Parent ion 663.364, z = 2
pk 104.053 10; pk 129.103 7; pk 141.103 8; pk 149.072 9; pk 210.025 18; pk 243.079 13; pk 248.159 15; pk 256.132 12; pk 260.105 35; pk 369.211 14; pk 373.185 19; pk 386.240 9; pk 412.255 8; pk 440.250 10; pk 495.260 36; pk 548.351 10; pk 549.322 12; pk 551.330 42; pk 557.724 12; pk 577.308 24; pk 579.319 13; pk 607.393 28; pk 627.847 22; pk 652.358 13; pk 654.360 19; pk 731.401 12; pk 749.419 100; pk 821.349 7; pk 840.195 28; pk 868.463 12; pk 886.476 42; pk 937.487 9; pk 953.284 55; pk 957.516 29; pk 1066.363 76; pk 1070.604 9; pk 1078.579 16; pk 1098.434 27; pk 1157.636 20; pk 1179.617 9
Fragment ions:
248.159  y2 +TK
652.358  y6
749.419  y7 +P
886.476  y8 +H
957.516  y9 +A
1070.604  y10 +L
1157.636  y11 +S
579.319  y11++
627.847  y12++ +P
256.132  b3 +APS
369.211  b4 +L
440.250  b5 +A
577.308  b6 +H
1078.579  b11
1179.617  b12 +T
129.103  y1-H2O
731.401  y7-H2O
868.463  y8-H2O
141.103  a2
412.255  a5
654.360  precursor-H2O++
Best match: APSLAHPGSFLTK
Match confidence: confident
Other contenders: none
Molecular formula: C61H96N16O17; Bonds covered: 9 of 12

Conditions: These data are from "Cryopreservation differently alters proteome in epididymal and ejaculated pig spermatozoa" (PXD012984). The biological material was derived from Sus scrofa domesticus. Conditions of this sample: material: spermatozoa. The sample was digested using trypsin. Instrument for these spectra: TripleTOF 5600.